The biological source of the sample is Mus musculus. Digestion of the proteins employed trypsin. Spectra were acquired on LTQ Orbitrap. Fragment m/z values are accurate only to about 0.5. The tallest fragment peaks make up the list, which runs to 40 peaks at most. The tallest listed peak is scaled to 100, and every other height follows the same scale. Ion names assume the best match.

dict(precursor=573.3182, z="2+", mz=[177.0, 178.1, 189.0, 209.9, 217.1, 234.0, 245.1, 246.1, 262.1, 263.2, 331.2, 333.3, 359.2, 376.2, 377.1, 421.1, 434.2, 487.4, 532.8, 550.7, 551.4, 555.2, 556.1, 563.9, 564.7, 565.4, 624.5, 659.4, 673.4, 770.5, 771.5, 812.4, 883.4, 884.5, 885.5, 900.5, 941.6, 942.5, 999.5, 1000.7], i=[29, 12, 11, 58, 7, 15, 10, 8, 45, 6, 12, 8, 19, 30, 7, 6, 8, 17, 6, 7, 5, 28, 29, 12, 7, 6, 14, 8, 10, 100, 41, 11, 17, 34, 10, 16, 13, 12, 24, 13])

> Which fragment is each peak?
487.4 → y4
673.4 → y6
770.5 → y7
884.5 → y8
941.6 → y9
262.1 → b2
376.2 → b3
659.4 → b6
900.5 → b8
999.5 → b9
245.1 → b2-NH3
883.4 → b8-NH3
177.0 → a1
234.0 → a2
359.2 → y3 or b3-NH3
377.1 → b3 M+1
771.5 → y7 M+1
885.5 → y8 M+1
1000.7 → b9 M+1

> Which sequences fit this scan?
(+57.02)-FGNPGEKLVK, probability 85%; or something unlisted, probability 15%

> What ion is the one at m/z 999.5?
m/z: 999.5 | Ion: b9 | Description: the first 9 residues (FGNPGEKLV), charge 1+

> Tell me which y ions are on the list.
y4, y6, y7, y8 and y9.